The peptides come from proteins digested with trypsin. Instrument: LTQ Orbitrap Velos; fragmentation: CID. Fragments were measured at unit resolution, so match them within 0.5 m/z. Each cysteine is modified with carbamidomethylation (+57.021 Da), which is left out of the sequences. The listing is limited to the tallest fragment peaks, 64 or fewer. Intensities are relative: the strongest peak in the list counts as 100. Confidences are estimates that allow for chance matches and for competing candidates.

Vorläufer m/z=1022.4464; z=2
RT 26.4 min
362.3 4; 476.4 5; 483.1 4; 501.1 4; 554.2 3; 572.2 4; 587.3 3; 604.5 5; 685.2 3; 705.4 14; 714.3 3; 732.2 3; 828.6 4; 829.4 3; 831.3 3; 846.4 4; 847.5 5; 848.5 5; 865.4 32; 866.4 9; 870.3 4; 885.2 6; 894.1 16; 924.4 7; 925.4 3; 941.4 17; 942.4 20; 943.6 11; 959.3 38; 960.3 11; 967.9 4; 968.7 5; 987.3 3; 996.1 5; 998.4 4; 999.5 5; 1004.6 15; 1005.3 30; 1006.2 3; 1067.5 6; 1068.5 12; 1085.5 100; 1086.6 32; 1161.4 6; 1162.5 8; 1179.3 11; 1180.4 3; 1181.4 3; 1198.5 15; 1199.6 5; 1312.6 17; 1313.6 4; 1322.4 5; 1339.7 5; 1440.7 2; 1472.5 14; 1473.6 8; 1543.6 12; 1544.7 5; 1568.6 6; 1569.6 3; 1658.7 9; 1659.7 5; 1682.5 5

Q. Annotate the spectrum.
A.
362.3: y4
476.4: y5 +N
604.5: y6 +Q
705.4: y7 +T
865.4: y8 +C
1085.5: y10 +GY
1198.5: y11 +I
1312.6: y12 +N
1472.5: y13 +C
1543.6: y14 +A
1658.7: y15 +D
894.1: y16^2 +Q
501.1: b5
572.2: b6 +A
732.2: b7 +C
846.4: b8 +N
959.3: b9 +I
1179.3: b11 +GY
1339.7: b12 +C
1440.7: b13 +T
1568.6: b14 +Q
1682.5: b15 +N
587.3: y6-17
847.5: y8-18
1067.5: y10-18
1068.5: y10-17
483.1: b5-18
554.2: b6-18
714.3: b7-18
941.4: b9-18
942.4: b9-17
998.4: b10-18
999.5: b10-17
1161.4: b11-18
1162.5: b11-17
1322.4: b12-17
866.4: y8 isotope
960.3: b9 isotope
1086.6: y10 isotope
1199.6: y11 isotope
1313.6: y12 isotope
1473.6: y13 isotope
1544.7: y14 isotope
1569.6: b14 isotope
1659.7: y15 isotope

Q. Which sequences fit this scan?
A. ASVQDACNIGYCTQNGGTK
Probability: 99%

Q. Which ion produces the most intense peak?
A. m/z 1085.5 = y10; the last 10 residues (GYCTQNGGTK), charge 1+.

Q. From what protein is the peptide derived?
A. pectate lyase (BN1708_010179, A0A0G4KP39), residues 60 to 78 (other genes whose proteins hold it: 4).

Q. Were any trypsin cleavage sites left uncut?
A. No.